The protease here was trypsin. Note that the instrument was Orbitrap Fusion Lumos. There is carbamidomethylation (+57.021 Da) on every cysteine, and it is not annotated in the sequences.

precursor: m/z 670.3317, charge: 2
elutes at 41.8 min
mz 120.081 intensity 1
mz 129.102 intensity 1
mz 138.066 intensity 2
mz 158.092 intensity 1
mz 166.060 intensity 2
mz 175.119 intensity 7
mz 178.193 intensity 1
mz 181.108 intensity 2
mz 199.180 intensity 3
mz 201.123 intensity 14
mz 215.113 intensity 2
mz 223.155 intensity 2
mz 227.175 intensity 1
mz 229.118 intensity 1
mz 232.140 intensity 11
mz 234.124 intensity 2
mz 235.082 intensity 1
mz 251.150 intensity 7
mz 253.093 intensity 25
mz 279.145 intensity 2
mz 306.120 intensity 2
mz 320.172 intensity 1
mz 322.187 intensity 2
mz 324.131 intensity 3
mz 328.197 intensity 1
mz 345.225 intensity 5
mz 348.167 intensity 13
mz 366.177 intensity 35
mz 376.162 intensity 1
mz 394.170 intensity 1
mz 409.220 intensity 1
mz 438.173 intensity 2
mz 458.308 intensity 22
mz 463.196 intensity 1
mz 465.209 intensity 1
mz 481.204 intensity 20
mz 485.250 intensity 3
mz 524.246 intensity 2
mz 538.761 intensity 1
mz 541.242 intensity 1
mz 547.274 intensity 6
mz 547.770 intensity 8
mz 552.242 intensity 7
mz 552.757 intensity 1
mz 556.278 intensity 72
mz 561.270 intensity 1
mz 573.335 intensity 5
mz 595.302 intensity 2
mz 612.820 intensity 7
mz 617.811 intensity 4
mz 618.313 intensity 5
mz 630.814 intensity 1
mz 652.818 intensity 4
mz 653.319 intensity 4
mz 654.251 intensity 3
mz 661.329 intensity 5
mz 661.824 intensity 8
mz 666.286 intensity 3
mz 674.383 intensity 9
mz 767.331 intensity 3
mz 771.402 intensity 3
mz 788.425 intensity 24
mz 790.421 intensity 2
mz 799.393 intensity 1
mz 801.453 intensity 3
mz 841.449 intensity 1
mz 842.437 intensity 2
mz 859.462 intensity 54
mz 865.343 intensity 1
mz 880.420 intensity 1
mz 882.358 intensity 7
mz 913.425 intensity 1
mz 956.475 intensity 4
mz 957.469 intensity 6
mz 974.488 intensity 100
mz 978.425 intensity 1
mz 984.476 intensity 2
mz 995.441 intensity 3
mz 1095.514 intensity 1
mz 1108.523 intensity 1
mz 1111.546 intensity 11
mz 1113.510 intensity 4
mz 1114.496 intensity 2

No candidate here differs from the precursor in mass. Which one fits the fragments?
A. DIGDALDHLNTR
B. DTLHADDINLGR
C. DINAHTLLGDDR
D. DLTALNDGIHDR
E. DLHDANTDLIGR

Choice E, DLHDANTDLIGR.

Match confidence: confident
Explained peaks:
y1: 175.12
y2: 232.14
y3: 345.23
y4: 458.31
y5: 573.34
y6: 674.38
y7: 788.43
y8: 859.46
y9: 974.49
y10: 1111.55
y10++: 556.28
y11++: 612.82
b2: 229.12
b3: 366.18
b4: 481.20
b5: 552.24
b6: 666.29
b7: 767.33
b8: 882.36
b9: 995.44
b10: 1108.52
y1-NH3: 158.09
y2-NH3: 215.11
y3-NH3: 328.20
y7-NH3: 771.40
y8-H2O: 841.45
y8-NH3: 842.44
y9-H2O: 956.48
y9-NH3: 957.47
y10-H2O++: 547.27
y10-NH3++: 547.77
b3-H2O: 348.17
b4-H2O: 463.20
a2: 201.12
a5: 524.25
p-H2O++: 661.33
p-NH3++: 661.82
internal LI-CO: 199.18
internal LH-CO: 223.16
internal LI: 227.18
internal LH: 251.15
internal HD: 253.09
internal HDA: 324.13
internal HDAN: 438.17